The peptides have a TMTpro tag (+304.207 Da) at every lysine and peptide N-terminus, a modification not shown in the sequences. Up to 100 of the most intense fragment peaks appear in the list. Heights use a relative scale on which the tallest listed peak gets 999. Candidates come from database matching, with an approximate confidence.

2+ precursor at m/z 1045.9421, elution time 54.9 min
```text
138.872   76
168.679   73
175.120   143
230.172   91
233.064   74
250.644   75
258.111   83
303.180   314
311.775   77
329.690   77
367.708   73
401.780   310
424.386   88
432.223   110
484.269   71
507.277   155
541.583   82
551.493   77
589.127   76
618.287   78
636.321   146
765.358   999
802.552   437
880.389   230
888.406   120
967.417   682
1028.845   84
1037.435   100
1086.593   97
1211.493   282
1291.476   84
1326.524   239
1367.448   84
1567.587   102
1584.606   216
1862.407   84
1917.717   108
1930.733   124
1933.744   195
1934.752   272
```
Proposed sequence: SDEEDEDSDFGEEQR
Reliability: very strong, 99%
Modifications: only the fixed ones
Backbone bonds with an ion: 11 of 14
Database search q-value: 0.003
Precursor neutral mass: 2089.870 Da
Stretches of unproven order: S1-D2, E6-D7, G11-E12
Annotation: 175.120: y1; 303.180: y2; 432.223: y3; 618.287: y5; 967.417: y8; 1584.606: y13; 507.277: b2; 636.321: b3; 765.358: b4; 880.389: b5; 1211.493: b8; 1326.524: b9; 1567.587: y13-NH3; 1037.435: parent-NH3^2; 258.111: internal EQ

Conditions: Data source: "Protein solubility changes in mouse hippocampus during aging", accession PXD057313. The analysed material came from Mus musculus. The study examines how protein solubility changes in the mouse hippocampus during aging, profiling soluble and insoluble protein fractions. Samples from different ages and fractions were labelled with 18-plex TMT, pooled, and fractionated by basic pH reverse phase chromatography, so each run holds all conditions. Conditions of this sample: run type: fraction series; material: hippocampus; fraction: 1. Peptides were generated by digestion with trypsin. The measurements used Orbitrap Exploris 480 as the mass spectrometer and HCD for fragmentation.